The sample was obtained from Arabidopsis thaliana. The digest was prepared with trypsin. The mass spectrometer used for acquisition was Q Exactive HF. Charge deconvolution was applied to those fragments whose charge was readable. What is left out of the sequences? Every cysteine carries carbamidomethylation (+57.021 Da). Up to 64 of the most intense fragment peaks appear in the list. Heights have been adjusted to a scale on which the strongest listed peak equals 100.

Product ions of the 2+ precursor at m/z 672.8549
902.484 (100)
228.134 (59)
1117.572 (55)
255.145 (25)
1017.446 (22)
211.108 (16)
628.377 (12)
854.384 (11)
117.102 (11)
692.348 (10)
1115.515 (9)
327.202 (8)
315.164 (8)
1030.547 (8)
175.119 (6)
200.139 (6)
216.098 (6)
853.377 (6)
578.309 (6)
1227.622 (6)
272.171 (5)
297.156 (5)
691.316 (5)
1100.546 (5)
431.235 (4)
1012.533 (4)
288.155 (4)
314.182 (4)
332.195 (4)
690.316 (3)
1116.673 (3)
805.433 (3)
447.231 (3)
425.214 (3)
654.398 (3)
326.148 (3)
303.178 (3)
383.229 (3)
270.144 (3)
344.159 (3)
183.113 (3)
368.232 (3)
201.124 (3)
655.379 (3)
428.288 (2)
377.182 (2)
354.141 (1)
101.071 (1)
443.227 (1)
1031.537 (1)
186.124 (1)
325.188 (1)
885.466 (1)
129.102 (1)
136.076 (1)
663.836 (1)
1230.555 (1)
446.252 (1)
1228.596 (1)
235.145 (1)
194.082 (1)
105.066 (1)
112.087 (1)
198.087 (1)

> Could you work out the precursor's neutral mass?
The m/z less the proton mass (1.00728), all multiplied by 2, is 1343.695 Da.

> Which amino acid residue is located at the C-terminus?
Arginine, R.

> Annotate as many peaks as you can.
imm Q (101.07), imm R-NH3 (112.09), y1 (175.12), int. QS-H2O (198.09), a2 (200.14), b2-NH3 (211.11), int. QS (216.10), b2 (228.13), b3-H2O (297.16), y2 (303.18), b3 (315.16), int. PLN (325.19), int. QSQ-H2O (326.15), int. QSQ (344.16), b4-H2O (425.21), y3 (431.24), b4 (443.23), y4 (578.31), y5 (692.35), y6 (805.43), y7-NH3 (885.47), y7 (902.48), y8 (1030.55), y9-NH3 (1100.55), y9 (1117.57), y10-H2O (1227.62), y10-NH3 (1228.60)

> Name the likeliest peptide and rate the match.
{"VQSQPLNFQQR": "99%"}

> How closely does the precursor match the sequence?
Since the calculated m/z is 672.8546, the error works out to +0.5 ppm.

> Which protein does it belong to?
Protein TIME FOR COFFEE (TIC, Q94KE2), residues 934 to 944; number of other genes with the same peptide: 4.

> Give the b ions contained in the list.
b2, b3 and b4.

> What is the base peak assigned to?
What appears at m/z 902.484 is y7, namely the last 7 residues (PLNFQQR), charge 1+.